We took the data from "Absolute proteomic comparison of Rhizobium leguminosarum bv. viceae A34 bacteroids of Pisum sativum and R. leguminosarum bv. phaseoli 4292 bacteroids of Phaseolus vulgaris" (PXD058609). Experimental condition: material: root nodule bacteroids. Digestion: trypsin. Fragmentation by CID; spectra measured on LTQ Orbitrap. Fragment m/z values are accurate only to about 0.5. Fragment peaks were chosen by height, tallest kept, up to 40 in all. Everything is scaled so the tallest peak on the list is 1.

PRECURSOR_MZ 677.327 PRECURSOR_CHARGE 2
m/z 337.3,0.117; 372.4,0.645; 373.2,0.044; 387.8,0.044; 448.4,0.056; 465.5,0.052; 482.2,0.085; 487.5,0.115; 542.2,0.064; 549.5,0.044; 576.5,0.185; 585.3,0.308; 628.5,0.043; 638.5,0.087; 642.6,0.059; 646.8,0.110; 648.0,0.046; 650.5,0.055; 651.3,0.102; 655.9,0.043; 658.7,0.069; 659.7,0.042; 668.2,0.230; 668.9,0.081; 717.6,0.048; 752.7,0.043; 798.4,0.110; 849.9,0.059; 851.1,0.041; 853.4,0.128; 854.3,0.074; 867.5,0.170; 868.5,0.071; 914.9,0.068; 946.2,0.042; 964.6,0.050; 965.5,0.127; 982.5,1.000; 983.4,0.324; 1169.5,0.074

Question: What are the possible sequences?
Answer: ALSTQHNDDPQK
How sure: very strong

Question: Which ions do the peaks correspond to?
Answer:
  982.5 b9+
  372.4 y3+
  983.4 b9+ 13C
  585.3 y10++
  668.2 p-H2O++
  576.5 y10-H2O++
  867.5 b8+
  853.4 y7+
  965.5 b9-NH3+
  487.5 y4+
  638.5 b6+
  854.3 y7+ 13C
  1169.5 y10+
  868.5 b8+ 13C
  752.7 b7+